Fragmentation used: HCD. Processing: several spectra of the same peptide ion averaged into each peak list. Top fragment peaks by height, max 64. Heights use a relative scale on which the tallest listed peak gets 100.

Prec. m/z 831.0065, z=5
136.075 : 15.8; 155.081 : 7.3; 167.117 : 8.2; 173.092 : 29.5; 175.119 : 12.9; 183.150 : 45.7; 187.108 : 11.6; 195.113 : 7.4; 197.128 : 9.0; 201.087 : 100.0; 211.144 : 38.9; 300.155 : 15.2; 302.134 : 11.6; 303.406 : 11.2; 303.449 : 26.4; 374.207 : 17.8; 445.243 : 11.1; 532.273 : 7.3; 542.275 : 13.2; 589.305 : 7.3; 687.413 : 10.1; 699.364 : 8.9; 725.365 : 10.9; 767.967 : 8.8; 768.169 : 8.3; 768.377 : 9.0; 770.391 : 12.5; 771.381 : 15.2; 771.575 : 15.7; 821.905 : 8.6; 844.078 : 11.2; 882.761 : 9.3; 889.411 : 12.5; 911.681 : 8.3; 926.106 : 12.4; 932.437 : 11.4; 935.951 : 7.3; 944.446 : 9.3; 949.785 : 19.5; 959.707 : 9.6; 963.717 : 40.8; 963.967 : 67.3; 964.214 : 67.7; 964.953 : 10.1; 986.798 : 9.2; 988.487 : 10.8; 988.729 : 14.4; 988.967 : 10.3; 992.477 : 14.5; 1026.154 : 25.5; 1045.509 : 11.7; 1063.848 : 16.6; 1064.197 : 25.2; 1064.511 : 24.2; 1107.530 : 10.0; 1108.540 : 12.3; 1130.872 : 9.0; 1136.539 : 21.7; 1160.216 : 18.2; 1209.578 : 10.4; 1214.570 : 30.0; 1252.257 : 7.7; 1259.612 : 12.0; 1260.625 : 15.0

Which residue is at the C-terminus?
Arginine, i.e. R.

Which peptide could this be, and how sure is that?
AEVPLYASMLTQAMDYDRILAGSRSHQTGVNGENNSVR, probability 99%

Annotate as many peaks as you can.
* 136.075 = immonium Y
* 173.092 = a(2)
* 175.119 = y(1)
* 201.087 = b(2)
* 300.155 = b(3)
* 374.207 = int PLY
* 445.243 = int PLYA
* 532.273 = int PLYAS
* 589.305 = y(5)
* 699.364 = y(20)+++
* 844.078 = y(23)+++
* 889.411 = y(8)
* 926.106 = y(25)+++
* 944.446 = b(9)-H2O
* 949.785 = y(26)+++
* 988.487 = y(9)
* 992.477 = y(27)+++
* 1026.154 = y(28)+++
* 1045.509 = y(10)
* 1063.848 = y(29)+++
* 1064.197 = y(29)+++ isotope
* 1107.530 = y(30)+++
* 1136.539 = y(31)+++
* 1160.216 = y(32)+++
* 1214.570 = y(33)+++
* 1252.257 = y(34)+++